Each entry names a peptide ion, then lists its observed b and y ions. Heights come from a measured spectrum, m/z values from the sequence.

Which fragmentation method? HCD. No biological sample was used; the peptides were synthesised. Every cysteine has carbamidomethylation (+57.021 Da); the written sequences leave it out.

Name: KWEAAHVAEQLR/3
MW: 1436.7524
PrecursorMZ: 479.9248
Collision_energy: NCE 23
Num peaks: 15
175.1190 4 y1
358.2085 5 y6++
362.1823 56 b6++
411.7165 32 b7++
416.2616 4 y3
426.7379 5 y7++
447.2350 9 b8++
497.7751 6 y9++
545.3042 17 y4
562.2964 19 y10++
586.2984 7 b5
616.3413 65 y5
655.3360 100 y11++
715.4097 27 y6
723.3573 15 b6

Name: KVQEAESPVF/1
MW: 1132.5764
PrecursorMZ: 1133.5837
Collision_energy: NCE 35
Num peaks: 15
166.0863 2 y1
228.1707 7 b2
265.1547 6 y2
356.2292 37 b3
362.2074 51 y3
449.2395 21 y4
485.2718 37 b4
556.3090 50 b5
649.3192 5 y6
685.3515 70 b6
772.3835 100 b7
778.3618 1 y7
869.4363 15 b8
906.4203 3 y8
968.5048 29 b9

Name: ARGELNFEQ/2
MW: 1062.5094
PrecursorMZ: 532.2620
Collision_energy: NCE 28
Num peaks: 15
147.0764 100 y1
228.1455 3 b2
264.1505 1 b5++
276.1190 8 y2
285.1670 1 b3
321.1719 6 b6++
394.7061 9 b7++
414.2096 17 b4
423.1874 3 y3
459.2274 2 b8++
527.2936 19 b5
537.2303 1 y4
641.3365 94 b6
788.4050 67 b7
917.4476 99 b8

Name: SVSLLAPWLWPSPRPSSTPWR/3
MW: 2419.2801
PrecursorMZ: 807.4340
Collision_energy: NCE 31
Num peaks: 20
175.1190 9 y1
187.1077 9 b2
274.1397 7 b3
387.2238 4 b4
458.2510 3 y3
500.3079 3 b5
542.2883 2 y9++
571.3450 2 b6
585.8044 2 y10++
634.3307 12 y11++
727.3704 9 y12++
783.9124 4 y13++
830.4155 2 y7
876.9521 6 y14++
925.4785 100 y15++
960.9970 45 y16++
1017.5391 18 y17++
1074.0811 3 y18++
1117.5970 13 y19++
1267.6542 2 y11

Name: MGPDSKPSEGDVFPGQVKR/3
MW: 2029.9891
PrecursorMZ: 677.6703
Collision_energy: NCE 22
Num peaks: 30
175.1190 3 y1
189.0692 3 b2
286.1220 1 b3
303.2139 2 y2
342.7112 57 y6++
401.1489 5 b4
416.2454 21 y7++
465.7796 9 y8++
488.1810 3 b5
551.2295 24 b11++
551.8038 3 y10++
587.3624 6 y5
600.7637 32 b12++
616.2759 9 b6
659.8411 2 y12++
674.2979 19 b13++
684.4152 100 y6
708.3675 16 y13++
772.4150 4 y14++
815.9310 11 y15++
831.4835 18 y7
864.8985 2 b17++
873.4445 2 y16++
921.9709 7 y17++
929.4033 4 b9
930.5519 2 y8
950.4816 15 y18++
1101.4517 13 b11
1200.5201 19 b12
1347.5885 17 b13

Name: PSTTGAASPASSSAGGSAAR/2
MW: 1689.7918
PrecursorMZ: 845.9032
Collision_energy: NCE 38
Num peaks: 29
175.1190 11 y1
185.0921 22 b2
246.1561 2 y2
286.1397 10 b3
317.1932 3 y3
387.1874 4 b4
404.2252 2 y4
444.2089 4 b5
461.2467 3 y5
509.7492 4 y12++
515.2460 7 b6
518.2681 7 y6
553.2653 1 y13++
586.2831 4 b7
589.3052 6 y7
673.3151 3 b8
676.3373 8 y8
763.3693 9 y9
850.4013 13 y10
921.4385 9 y11
1018.4912 100 y12
1105.5232 51 y13
1176.5603 36 y14
1230.5597 1 b15
1247.5974 13 y15
1304.6189 25 y16
1405.6666 12 y17
1506.7142 4 y18
1593.7463 5 y19